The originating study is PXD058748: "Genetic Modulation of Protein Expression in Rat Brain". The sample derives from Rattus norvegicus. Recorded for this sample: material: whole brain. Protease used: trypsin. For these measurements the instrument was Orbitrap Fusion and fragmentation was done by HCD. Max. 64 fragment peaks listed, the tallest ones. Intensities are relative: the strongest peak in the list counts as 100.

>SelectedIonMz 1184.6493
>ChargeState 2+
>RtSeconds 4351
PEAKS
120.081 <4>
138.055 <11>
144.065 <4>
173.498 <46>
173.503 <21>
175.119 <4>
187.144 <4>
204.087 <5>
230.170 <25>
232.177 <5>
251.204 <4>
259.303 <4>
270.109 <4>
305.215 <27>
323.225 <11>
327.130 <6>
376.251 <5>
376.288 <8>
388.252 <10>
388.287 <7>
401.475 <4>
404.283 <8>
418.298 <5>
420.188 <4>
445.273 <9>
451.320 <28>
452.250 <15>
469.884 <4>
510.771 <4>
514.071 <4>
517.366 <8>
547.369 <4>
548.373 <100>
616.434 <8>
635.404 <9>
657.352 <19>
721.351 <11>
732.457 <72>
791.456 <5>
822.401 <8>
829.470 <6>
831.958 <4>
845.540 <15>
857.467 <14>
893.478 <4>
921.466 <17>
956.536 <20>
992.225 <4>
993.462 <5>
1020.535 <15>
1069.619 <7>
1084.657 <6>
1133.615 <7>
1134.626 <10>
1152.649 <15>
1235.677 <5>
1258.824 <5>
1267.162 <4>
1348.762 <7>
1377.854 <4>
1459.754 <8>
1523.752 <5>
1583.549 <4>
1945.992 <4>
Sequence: (tmtpro)-M(ox)GPDTVVITSSDLPSPK(tmtpro), high, 99%
Molecular formula: C91[13C]14H176N20[15N]4O34S | Calculated monoisotopic mass: 2367.2853 Da | Bonds covered: 12 of 16 | Order taken from the database: G2-D4, S10-D12
Peak annotations:
- 270.109: internal GPD
- 305.215: whole tag
- 445.273: b2-CH4SO
- 451.320: y1
- 452.250: b1
- 548.373: y2
- 635.404: y3
- 657.352: b4-CH4SO
- 721.351: b4
- 732.457: y4
- 822.401: b5
- 845.540: y5
- 857.467: b6-CH4SO
- 893.478: a6
- 921.466: b6
- 956.536: b7-CH4SO
- 1020.535: b7
- 1069.619: b8-CH4SO
- 1133.615: b8
- 1134.626: y8
- 1152.649: precursor-CH4SO++
- 1235.677: y9
- 1348.762: y10
- 1459.754: b12-CH4SO
- 1523.752: b12